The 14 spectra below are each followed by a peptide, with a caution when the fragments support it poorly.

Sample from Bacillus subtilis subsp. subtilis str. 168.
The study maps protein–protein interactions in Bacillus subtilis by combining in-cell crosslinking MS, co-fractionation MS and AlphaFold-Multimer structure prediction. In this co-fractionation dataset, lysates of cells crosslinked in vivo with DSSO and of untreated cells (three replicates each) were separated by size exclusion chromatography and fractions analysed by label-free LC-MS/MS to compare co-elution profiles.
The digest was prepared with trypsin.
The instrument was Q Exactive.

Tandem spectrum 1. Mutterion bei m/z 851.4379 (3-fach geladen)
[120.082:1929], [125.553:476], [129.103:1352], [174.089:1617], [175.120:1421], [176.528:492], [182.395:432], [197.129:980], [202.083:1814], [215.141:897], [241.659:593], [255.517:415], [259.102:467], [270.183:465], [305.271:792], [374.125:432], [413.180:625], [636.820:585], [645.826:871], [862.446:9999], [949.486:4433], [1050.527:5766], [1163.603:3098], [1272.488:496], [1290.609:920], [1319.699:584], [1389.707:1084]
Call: NSGTATEKPSLFGVITSPSVQFER
How sure: 90%
Peaks accounted for: {"862.45": "y7", "1050.53": "y9", "949.49": "y8", "1163.60": "y10", "120.08": "immonium F", "202.08": "b2", "174.09": "a2", "175.12": "y1", "1389.71": "b14", "197.13": "internal IT-H2O", "215.14": "internal IT", "645.83": "b13(2+)", "413.18": "b5-H2O", "636.82": "b13-H2O(2+)", "1319.70": "y12", "259.10": "b3", "270.18": "internal GVI"}

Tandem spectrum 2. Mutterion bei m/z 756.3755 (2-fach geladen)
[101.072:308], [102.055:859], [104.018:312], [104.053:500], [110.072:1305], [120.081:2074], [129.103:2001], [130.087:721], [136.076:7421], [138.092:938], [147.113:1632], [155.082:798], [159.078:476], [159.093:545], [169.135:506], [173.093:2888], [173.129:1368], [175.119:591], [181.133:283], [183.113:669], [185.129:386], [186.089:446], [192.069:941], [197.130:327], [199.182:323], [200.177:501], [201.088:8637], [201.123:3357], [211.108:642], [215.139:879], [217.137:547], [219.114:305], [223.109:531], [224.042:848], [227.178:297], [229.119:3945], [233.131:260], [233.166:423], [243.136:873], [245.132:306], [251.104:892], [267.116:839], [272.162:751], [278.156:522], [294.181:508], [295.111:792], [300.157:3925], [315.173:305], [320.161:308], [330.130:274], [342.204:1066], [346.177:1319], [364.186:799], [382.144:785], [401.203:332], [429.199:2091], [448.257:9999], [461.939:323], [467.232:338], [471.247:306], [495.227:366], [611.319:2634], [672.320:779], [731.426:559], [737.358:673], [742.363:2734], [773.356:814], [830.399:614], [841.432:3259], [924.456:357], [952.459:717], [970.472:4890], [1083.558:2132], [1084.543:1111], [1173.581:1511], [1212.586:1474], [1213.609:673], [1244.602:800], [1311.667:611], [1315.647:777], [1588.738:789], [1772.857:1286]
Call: AEVEIEVMYPGFK
How sure: 99%
Peaks accounted for: {"448.26": "y4", "201.09": "b2", "136.08": "immonium Y", "970.47": "y8", "229.12": "internal EV", "300.16": "b3", "201.12": "internal EV-CO", "841.43": "y7", "173.09": "a2", "742.36": "y6", "611.32": "y5", "1083.56": "y9", "429.20": "b4", "120.08": "immonium F", "129.10": "y1-H2O", "147.11": "y1", "342.20": "internal VEI", "215.14": "internal EI-CO", "243.14": "internal EI", "102.06": "immonium E", "267.12": "internal MY-CO", "155.08": "internal PG", "295.11": "internal MY", "272.16": "a3", "130.09": "y1-NH3", "952.46": "y8-H2O", "211.11": "internal EV-H2O", "1311.67": "y11", "294.18": "y2", "104.05": "immonium M", "401.20": "a4", "471.25": "internal EVEI"}

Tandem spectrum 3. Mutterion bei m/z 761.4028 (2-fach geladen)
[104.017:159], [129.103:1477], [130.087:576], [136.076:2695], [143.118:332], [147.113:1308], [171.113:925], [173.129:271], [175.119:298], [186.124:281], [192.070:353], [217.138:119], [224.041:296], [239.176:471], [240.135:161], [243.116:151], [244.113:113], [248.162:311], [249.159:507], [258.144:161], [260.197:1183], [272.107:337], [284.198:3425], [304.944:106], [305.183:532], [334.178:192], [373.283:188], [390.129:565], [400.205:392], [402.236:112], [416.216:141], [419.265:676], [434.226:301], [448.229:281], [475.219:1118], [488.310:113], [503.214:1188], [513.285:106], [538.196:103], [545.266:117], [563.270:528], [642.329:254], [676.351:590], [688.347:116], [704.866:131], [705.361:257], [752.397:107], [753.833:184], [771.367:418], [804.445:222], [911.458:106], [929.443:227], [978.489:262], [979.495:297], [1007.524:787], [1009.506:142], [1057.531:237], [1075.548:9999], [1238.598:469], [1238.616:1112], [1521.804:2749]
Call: LGLYPC[+71.0371]KLEEGTK
How sure: 90%
Peaks accounted for: {"1075.55": "y9", "284.20": "b3", "1521.80": "p", "136.08": "immonium Y", "129.10": "y1-H2O", "147.11": "y1", "1238.62": "y10", "171.11": "b2", "676.35": "y6", "130.09": "y1-NH3", "305.18": "y3", "563.27": "y5", "400.21": "internal PC[+71.0371]K", "272.11": "internal PC[+71.0371]", "143.12": "a2", "248.16": "y2", "434.23": "y4", "979.50": "y8 isotope", "978.49": "y8", "642.33": "internal PC[+71.0371]KLE", "1057.53": "y9-H2O", "804.45": "y7", "334.18": "internal GLY", "416.22": "y4-H2O", "704.87": "y12(2+)", "545.27": "y5-H2O", "688.35": "b12(2+)", "244.11": "internal PC[+71.0371]-CO", "752.40": "p-H2O(2+)", "513.29": "internal PC[+71.0371]KL"}

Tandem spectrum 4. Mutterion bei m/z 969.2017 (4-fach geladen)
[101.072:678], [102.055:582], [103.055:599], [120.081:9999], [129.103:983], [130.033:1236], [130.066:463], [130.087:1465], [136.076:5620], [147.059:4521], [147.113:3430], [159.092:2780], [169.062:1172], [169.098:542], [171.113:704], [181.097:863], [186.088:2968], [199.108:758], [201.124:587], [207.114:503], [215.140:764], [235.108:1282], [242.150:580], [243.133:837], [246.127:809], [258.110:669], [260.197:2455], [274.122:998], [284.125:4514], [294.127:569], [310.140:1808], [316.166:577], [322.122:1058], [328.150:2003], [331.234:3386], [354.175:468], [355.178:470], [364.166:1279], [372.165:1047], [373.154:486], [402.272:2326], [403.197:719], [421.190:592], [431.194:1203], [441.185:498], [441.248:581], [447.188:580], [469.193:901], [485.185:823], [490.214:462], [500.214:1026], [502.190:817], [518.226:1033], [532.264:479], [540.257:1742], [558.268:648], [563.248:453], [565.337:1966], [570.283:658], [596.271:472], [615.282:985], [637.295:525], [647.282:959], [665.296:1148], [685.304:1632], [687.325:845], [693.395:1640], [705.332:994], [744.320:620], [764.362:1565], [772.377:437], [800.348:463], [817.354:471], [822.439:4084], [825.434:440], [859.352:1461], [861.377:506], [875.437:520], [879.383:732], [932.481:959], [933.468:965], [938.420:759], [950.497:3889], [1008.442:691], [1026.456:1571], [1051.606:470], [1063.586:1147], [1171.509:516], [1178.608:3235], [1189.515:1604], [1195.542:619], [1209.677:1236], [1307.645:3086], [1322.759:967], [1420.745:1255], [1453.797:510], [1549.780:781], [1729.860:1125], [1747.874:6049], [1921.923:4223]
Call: GQWSVFC[+71.0371]FYPADFSFVC[+71.0371]PTELEDLQEQYAALK
How sure: 90%
Peaks accounted for: {"120.08": "immonium F", "1747.87": "y15", "136.08": "immonium Y", "284.13": "internal PAD", "1921.92": "y16", "822.44": "y7", "950.50": "y8", "147.11": "y1", "331.23": "y3", "1178.61": "y10", "1307.65": "y11", "186.09": "b2", "159.09": "immonium W", "260.20": "y2", "402.27": "y4", "328.15": "internal PTE", "565.34": "y5", "310.14": "internal PTE-H2O", "540.26": "b5-H2O", "693.40": "y6", "685.30": "internal PTELED", "1189.52": "b9", "1026.46": "b8", "130.09": "y1-NH3", "235.11": "internal FS", "1420.75": "y12", "431.19": "internal PADF", "169.06": "b2-NH3", "665.30": "internal PADFSF", "1063.59": "y9", "1729.86": "y15-H2O", "322.12": "internal FC[+71.0371]", "372.17": "b3", "518.23": "internal PADFS", "274.12": "internal VC[+71.0371]", "705.33": "b6", "129.10": "y1-H2O", "933.47": "y8-NH3", "932.48": "y8-H2O", "469.19": "internal FC[+71.0371]F", "181.10": "internal PT-H2O", "687.33": "b6-H2O", "243.13": "internal EL", "485.19": "internal C[+71.0371]FY", "246.13": "internal VC[+71.0371]-CO", "1549.78": "y13", "215.14": "internal EL-CO", "199.11": "internal PT", "879.38": "b7", "171.11": "internal PT-CO", "1008.44": "b8-H2O", "101.07": "immonium Q", "258.11": "internal QE", "558.27": "b5", "421.19": "internal VFC[+71.0371]", "102.06": "immonium E", "447.19": "internal YPAD", "242.15": "internal LQ", "294.13": "internal FC[+71.0371]-CO", "169.10": "internal PA", "1171.51": "b9-H2O", "861.38": "b7-H2O", "207.11": "internal FS-CO", "441.19": "b4-H2O", "373.15": "internal C[+71.0371]PT"}

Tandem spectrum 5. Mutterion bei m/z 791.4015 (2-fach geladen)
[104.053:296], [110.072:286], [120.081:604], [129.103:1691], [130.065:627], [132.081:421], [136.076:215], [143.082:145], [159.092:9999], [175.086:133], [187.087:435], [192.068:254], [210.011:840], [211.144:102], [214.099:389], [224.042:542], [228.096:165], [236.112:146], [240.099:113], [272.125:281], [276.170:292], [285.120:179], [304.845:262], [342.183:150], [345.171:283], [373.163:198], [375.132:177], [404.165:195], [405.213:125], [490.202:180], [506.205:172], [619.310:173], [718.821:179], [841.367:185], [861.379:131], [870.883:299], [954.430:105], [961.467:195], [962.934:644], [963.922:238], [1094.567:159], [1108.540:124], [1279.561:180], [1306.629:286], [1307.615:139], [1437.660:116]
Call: FKEDVALMAEMGLK
How sure: 60%
Alternatives: anything else (confidence 40%)
Peaks accounted for: {"129.10": "y1-H2O", "120.08": "immonium F", "104.05": "immonium M", "276.17": "b2", "1306.63": "y12", "619.31": "b5", "405.21": "b3"}

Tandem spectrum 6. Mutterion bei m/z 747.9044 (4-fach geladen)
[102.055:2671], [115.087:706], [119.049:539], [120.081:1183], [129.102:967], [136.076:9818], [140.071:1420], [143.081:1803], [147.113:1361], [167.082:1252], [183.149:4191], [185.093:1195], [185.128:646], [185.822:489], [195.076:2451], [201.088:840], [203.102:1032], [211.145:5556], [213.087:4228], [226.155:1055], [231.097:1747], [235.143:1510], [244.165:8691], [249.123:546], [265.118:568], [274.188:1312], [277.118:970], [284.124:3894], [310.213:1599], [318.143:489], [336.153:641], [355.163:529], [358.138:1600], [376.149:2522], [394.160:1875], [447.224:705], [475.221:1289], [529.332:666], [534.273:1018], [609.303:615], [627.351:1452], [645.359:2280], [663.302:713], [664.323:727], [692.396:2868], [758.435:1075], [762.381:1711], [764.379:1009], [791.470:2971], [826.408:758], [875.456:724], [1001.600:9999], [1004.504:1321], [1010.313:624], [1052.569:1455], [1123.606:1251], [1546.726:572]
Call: ETYVFELDLHALLAAETAPLVYTAIPK
How sure: 90%
Peaks accounted for: {"1001.60": "y9", "136.08": "immonium Y", "244.17": "y2", "211.15": "internal PL", "213.09": "b2-H2O", "183.15": "internal PL-CO", "791.47": "y7", "692.40": "y6", "102.06": "a1", "376.15": "b3-H2O", "645.36": "internal PLVYTA", "394.16": "b3", "143.08": "internal AA", "231.10": "b2", "310.21": "internal PLV", "147.11": "y1", "475.22": "b4-H2O", "120.08": "immonium F", "226.16": "y2-H2O", "203.10": "a2", "277.12": "internal FE", "129.10": "y1-H2O", "201.09": "internal AE", "115.09": "internal AA-CO", "529.33": "y5", "185.13": "internal AL", "336.15": "internal YTA", "265.12": "internal TY", "249.12": "internal FE-CO", "318.14": "internal YTA-H2O"}

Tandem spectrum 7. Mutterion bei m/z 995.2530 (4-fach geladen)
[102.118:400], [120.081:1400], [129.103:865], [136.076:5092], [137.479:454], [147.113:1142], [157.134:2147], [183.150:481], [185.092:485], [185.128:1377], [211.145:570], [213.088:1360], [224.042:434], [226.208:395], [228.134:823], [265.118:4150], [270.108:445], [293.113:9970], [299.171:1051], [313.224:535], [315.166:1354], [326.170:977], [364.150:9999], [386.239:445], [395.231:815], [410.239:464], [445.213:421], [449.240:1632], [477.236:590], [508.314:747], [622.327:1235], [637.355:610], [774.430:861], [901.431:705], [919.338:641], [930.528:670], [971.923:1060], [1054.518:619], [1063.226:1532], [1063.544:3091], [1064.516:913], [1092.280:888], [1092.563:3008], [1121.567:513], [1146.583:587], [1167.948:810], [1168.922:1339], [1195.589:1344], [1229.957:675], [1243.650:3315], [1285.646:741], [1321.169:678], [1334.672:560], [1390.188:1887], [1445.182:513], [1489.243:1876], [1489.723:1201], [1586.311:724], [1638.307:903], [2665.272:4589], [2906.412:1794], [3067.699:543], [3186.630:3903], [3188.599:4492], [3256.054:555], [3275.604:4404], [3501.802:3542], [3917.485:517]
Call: YEAIGGISPLAQITEQQAHNLEQHLNEIQDEITFK
How sure: 90%
Peaks accounted for: {"364.15": "b3", "293.11": "b2", "136.08": "immonium Y", "2665.27": "y22", "265.12": "a2", "3501.80": "y31", "157.13": "internal AI-CO", "1489.24": "y25(2+)", "2906.41": "y24", "449.24": "a4", "1063.23": "y27(3+)", "120.08": "immonium F", "185.13": "internal AI", "315.17": "internal GGIS", "147.11": "y1", "299.17": "internal AIGG", "129.10": "y1-H2O", "228.13": "internal NL", "395.23": "y3", "1167.95": "y31(3+)", "508.31": "y4", "1054.52": "y17(2+)", "637.36": "y5", "477.24": "b4", "211.15": "internal PL", "1445.18": "y24-NH3(2+)", "185.09": "internal SP", "183.15": "internal PL-CO", "410.24": "internal PLAQ"}

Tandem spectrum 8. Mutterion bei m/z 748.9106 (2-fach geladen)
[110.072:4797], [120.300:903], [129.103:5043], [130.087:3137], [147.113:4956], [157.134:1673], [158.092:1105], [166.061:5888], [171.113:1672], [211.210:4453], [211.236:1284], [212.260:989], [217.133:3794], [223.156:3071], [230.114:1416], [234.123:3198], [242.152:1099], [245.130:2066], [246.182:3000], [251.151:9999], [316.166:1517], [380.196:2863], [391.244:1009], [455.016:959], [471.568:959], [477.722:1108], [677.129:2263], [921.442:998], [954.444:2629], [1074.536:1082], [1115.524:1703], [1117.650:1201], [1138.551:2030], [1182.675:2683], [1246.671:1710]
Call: IHEEM[Oxidation]INALAIVK
How sure: 99%
Peaks accounted for: {"251.15": "b2", "129.10": "y1-H2O", "147.11": "y1", "110.07": "immonium H", "130.09": "y1-NH3", "223.16": "a2", "246.18": "y2", "380.20": "b3", "1182.68": "y11-CH4SO", "954.44": "b8", "1138.55": "b10", "1246.67": "y11", "477.72": "b8(2+)"}

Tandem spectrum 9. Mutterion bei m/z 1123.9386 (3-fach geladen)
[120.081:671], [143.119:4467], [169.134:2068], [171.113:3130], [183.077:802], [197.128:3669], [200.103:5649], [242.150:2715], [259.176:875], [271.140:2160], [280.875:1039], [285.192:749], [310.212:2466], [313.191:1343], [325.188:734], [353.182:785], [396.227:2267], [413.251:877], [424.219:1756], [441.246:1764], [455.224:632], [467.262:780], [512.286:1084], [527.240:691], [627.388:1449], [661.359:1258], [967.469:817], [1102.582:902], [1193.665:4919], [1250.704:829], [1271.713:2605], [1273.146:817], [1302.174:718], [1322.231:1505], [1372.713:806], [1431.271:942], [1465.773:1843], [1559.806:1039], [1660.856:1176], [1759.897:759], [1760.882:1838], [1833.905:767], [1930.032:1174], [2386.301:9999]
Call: GIAQAANTTGVPVIFGIVTTENIEQAIERAGTK
How sure: 90%
Peaks accounted for: {"2386.30": "y22", "200.10": "internal AQ", "1193.67": "y22(2+)", "143.12": "a2", "197.13": "internal VP", "171.11": "b2", "242.15": "b3", "1271.71": "y24(2+)", "310.21": "internal PVI", "271.14": "internal AQA", "169.13": "internal VP-CO", "441.25": "b5", "424.22": "b5-NH3", "1322.23": "y25(2+)", "627.39": "internal PVIFGI", "661.36": "y6", "1660.86": "y15", "1930.03": "y18", "512.29": "b6", "1559.81": "y14", "1102.58": "y10", "413.25": "a5", "967.47": "b11-NH3", "353.18": "b4-NH3", "1759.90": "y16", "120.08": "immonium F"}

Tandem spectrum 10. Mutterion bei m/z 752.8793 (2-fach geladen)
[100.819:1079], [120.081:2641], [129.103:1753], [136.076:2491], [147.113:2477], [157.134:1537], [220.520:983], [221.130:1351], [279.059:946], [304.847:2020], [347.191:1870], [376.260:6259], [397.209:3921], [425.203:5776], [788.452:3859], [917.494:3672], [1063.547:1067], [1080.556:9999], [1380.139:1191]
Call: [Gln->pyro-Glu]-QEAIYETVLQAEK
How sure: 90%
Peaks accounted for: {"1080.56": "y9", "425.20": "b4", "397.21": "a4", "788.45": "y7", "917.49": "y8", "136.08": "immonium Y", "147.11": "y1", "347.19": "y3", "129.10": "y1-H2O"}

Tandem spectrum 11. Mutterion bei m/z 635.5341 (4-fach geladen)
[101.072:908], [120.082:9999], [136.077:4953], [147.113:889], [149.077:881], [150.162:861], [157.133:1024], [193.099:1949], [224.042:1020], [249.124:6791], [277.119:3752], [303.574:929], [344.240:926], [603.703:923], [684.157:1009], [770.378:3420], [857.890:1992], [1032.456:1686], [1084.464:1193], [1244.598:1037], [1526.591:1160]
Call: FEQAGYETSTHATTC[+71.0371]AGDATHAAK
How sure: 60%
Alternatives: anything else (confidence 40%)
Peaks accounted for: {"120.08": "immonium F", "249.12": "a2", "136.08": "immonium Y", "277.12": "b2", "770.38": "y8", "857.89": "y17(2+)", "1032.46": "y20(2+)", "101.07": "immonium Q", "147.11": "y1"}

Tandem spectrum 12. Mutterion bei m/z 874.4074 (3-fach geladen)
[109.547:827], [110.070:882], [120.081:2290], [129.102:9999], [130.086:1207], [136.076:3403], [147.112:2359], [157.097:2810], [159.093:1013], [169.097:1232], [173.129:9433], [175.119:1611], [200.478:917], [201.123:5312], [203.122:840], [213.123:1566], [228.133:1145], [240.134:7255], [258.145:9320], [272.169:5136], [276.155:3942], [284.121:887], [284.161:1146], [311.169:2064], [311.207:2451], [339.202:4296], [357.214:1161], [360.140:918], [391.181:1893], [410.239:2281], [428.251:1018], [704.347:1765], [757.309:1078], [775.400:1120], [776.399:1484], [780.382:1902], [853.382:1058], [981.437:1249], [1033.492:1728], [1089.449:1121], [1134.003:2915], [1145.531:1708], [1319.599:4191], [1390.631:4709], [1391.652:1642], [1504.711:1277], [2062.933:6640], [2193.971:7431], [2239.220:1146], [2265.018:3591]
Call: GVTVAMTEEEAIAC[+71.0371]LHDFLEDEK
How sure: 90%
Peaks accounted for: {"129.10": "a2", "173.13": "internal VT-CO", "258.15": "b3", "2193.97": "y18", "240.13": "b3-H2O", "2062.93": "y17", "201.12": "internal VT", "1390.63": "y11", "339.20": "b4-H2O", "1319.60": "y10", "276.16": "y2", "2265.02": "y19", "157.10": "b2", "147.11": "y1", "120.08": "immonium F", "410.24": "b5-H2O", "780.38": "y6", "391.18": "y3", "1145.53": "y9", "981.44": "y16(2+)", "130.09": "y1-NH3", "357.21": "b4", "428.25": "b5", "360.14": "internal TEE", "110.07": "immonium H"}

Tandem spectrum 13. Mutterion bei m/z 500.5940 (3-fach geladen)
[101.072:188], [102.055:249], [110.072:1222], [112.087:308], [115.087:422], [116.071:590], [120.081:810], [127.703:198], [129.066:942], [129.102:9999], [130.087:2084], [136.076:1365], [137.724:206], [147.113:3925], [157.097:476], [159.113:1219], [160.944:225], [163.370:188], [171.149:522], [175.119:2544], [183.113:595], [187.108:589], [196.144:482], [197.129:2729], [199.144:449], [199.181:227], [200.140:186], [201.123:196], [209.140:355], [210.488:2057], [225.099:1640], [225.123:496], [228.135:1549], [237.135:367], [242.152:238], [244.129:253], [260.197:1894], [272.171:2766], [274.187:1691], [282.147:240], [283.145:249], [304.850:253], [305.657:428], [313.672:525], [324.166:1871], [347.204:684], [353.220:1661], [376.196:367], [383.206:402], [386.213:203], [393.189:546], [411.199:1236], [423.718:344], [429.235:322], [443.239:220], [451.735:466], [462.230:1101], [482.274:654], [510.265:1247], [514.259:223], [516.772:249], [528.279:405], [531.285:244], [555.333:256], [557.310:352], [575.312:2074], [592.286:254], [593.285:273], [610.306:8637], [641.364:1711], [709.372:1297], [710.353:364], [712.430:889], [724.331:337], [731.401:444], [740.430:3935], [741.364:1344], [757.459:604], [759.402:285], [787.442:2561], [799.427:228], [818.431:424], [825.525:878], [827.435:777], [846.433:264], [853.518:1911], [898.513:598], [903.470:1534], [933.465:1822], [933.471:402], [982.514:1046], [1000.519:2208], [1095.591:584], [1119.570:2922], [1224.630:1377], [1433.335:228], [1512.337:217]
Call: [Gln->pyro-Glu]-QIGVSVSHVPHSNR
How sure: 99%
Peaks accounted for: {"610.31": "y5", "1119.57": "y10", "197.13": "a2", "175.12": "y1", "324.17": "internal VSH", "933.47": "y8", "709.37": "y6", "411.20": "internal SVSH", "110.07": "immonium H", "225.12": "b2", "305.66": "y5(2+)", "376.20": "y3", "423.72": "y7(2+)", "112.09": "immonium R-NH3", "593.29": "y5-NH3", "846.43": "y7", "244.13": "internal GVS", "516.77": "y9(2+)", "282.15": "b3", "101.07": "immonium Q"}

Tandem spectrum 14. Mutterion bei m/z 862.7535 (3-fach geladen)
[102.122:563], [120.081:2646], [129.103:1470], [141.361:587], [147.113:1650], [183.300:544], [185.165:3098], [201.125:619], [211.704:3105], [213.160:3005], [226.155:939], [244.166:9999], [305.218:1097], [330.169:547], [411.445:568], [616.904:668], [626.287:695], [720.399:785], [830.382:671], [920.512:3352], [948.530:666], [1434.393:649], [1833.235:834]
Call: IVASDDGVSFTGSDSDISIESFIPK
How sure: 60%
Alternatives: anything else (confidence 40%)
Peaks accounted for: {"244.17": "y2", "920.51": "y8", "185.17": "a2", "213.16": "b2", "120.08": "immonium F", "147.11": "y1", "129.10": "y1-H2O", "226.16": "y2-H2O", "720.40": "y6", "201.13": "internal IS", "330.17": "internal SIE"}